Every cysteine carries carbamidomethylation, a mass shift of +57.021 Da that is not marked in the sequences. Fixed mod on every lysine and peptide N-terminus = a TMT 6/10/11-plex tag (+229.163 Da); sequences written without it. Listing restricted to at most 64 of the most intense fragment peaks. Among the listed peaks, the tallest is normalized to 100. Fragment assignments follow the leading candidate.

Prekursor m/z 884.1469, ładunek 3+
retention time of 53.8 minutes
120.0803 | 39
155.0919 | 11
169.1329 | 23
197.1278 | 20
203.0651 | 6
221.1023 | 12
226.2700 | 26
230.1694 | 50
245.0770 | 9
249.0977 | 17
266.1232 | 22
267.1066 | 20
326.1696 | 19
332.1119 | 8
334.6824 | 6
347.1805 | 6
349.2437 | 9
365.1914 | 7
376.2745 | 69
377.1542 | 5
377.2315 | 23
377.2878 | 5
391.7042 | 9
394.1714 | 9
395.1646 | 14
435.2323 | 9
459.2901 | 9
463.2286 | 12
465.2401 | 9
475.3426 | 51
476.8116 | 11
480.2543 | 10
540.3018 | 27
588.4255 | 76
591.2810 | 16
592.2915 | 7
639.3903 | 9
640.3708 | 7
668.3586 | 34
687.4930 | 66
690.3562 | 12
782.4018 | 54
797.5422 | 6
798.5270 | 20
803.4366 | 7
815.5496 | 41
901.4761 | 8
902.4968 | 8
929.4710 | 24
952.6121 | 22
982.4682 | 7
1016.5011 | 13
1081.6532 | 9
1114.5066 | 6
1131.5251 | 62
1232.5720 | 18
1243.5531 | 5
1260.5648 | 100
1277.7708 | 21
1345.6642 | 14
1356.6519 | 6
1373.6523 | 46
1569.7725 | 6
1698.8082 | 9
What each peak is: 120.0803 = imm. F, 169.1329 = int PV-CO, 197.1278 = int PV, 203.0651 = int SD, 230.1694 = tag ion, 245.0770 = int DE, 249.0977 = int EH-H2O, 266.1232 = int HQ, 267.1066 = int EH, 326.1696 = int PVE, 349.2437 = a1, 365.1914 = int HQV, 376.2745 = y1, 377.1542 = int EHQ-H2O, 395.1646 = int EHQ, 463.2286 = int PVEH, 475.3426 = y2, 476.8116 = y6²⁺, 540.3018 = b2, 588.4255 = y3, 639.3903 = y9²⁺, 668.3586 = b3, 687.4930 = y4, 690.3562 = int PVEHQV, 782.4018 = b4, 798.5270 = y5-NH3, 815.5496 = y5, 901.4761 = a5, 929.4710 = b5, 952.6121 = y6, 982.4682 = b14²⁺, 1016.5011 = b6, 1081.6532 = y7, 1114.5066 = b7-NH3, 1131.5251 = b7, 1232.5720 = a8, 1243.5531 = b8-NH3, 1260.5648 = b8, 1277.7708 = y9, 1345.6642 = a9, 1373.6523 = b9, 1569.7725 = b11, 1698.8082 = b12
Putative peptide: FYQNFSDEIPVEHQVLVK
Chance of being right: 0.99
Modifications: only the fixed ones
Molecular formula: C118[13C]8H190N26[15N]2O34
Intensity explained: 84%
Backbone bonds with an ion: 15 of 17
Taxon: Homo sapiens
Order not fixed by the main ion series: F1-Y2, P10-V11

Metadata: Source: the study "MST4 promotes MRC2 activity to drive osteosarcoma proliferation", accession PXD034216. Source organism: Homo sapiens. Sample details: strain: SaOS-2; material: osteosarcoma cells; tmt mix: MST4 overexpression and empty vector control, three replicates each. The sample was digested using trypsin. For these measurements the instrument was Orbitrap Fusion and fragmentation was done by HCD.